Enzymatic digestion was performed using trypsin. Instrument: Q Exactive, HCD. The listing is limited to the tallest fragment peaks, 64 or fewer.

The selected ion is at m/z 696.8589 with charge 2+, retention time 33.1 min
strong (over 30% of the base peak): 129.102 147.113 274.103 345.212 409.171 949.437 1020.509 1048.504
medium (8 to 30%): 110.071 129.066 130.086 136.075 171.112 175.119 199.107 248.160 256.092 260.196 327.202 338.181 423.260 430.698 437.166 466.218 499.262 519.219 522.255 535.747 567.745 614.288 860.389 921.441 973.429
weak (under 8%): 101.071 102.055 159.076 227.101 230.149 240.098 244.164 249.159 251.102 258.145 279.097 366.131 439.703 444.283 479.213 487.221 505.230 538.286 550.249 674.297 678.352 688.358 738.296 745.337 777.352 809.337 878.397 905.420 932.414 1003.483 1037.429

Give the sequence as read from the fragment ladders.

The precursor ion at m/z 696.8589 carries charge 2+, so its neutral mass is 1391.703 Da.

y series from the C-terminal end, starting value H2O + H+ (19.018):
y1 147.113: +128.095 = K
y2 248.160: +101.047 = T
y3 345.212: +97.052 = P
y4 444.283: +99.071 = V
From the last y ion to the intact peptide (MH+): 948.43 = a gap (residues unknown)

Starting from a proton (1.007), the b series reads from the N-terminus:
b(n) 499.262: +498.255 = a gap (residues unknown)
b(n) 614.288: +115.026 = D
b(n) 777.352: +163.064 = Y
b(n) 878.397: +101.045 = T
b(n) 949.437: +71.040 = A
b(n) 1048.504: +99.067 = V
MH+ less water exceeds the last b ion by 326.20, corresponding to a gap (residues unknown)

Partial sequence: {498.255}DYTAVPTK.

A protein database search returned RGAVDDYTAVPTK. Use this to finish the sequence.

RGAVD weighs 498.255, for the gap of 498.255.
Its calculated mass is 1391.704 Da, and the precursor gives 1391.703.

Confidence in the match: 0.99
Peaks accounted for: 345.21 -> y3, 1048.50 -> b10, 1020.51 -> a10, 147.11 -> y1, 949.44 -> b9, 129.10 -> y1-H2O, 136.08 -> imm Y, 614.29 -> b6, 248.16 -> y2, 430.70 -> b8-H2O++, 199.11 -> int(PT), 130.09 -> y1-NH3, 327.20 -> y3-H2O, 499.26 -> b5, 171.11 -> int(AV), 921.44 -> a9, 860.39 -> b8-H2O, 466.22 -> b9-H2O++, 129.07 -> int(GA), 101.07 -> int(GA-CO), 878.40 -> b8, 439.70 -> b8++, 230.15 -> y2-H2O, 777.35 -> b7, 251.10 -> int(DY-CO), 932.41 -> b9-NH3, 279.10 -> int(DY), 444.28 -> y4